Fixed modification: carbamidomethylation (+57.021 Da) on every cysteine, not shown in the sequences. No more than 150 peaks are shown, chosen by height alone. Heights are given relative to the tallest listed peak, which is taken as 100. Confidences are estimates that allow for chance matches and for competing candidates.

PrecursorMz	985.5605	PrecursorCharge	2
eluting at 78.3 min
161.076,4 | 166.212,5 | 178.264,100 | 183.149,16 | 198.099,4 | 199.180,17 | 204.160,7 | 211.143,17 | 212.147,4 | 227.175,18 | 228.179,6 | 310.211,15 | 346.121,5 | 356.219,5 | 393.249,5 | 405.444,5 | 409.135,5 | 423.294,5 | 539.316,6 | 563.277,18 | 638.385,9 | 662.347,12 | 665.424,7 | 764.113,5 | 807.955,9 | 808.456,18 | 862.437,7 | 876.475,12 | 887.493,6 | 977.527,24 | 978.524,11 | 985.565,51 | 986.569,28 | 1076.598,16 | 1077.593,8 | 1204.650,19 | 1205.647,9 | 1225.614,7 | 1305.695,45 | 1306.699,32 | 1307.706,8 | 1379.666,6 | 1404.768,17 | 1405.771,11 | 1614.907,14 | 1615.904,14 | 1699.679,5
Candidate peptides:
1. LLEPLVTQVTTLVNTNSK	0.80
2. LLEPLVTQVTTLVNTSNK	0.10
Fragment ions (first sequence):
* 183.149 = internal PL-CO
* 199.180 = a2
* 211.143 = internal PL
* 212.147 = internal PL iso1
* 227.175 = b2
* 228.179 = b2 iso1
* 310.211 = internal PLV
* 356.219 = b3
* 539.316 = internal PLVTQ
* 563.277 = y5
* 638.385 = internal PLVTQV
* 662.347 = y6
* 665.424 = b6
* 807.955 = y15++
* 876.475 = y8
* 977.527 = y9
* 978.524 = y9 iso1
* 985.565 = p++
* 1076.598 = y10
* 1077.593 = y10 iso1
* 1204.650 = y11
* 1205.647 = y11 iso1
* 1305.695 = y12
* 1306.699 = y12 iso1
* 1307.706 = y12 iso2
* 1404.768 = y13
* 1405.771 = y13 iso1
* 1614.907 = y15
* 1615.904 = y15 iso1

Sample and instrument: Putamen and entorhinal cortex patches lysed in RIPA; 5 µg protein short SDS-PAGE, in-gel trypsin digestion, peptide extraction; label-free LC-MS/MS on Orbitrap Fusion Lumos. Recorded for this sample: organism: Papio (baboon). Peptides were produced with trypsin as the protease. How were the spectra acquired? On Orbitrap Fusion Lumos, using HCD.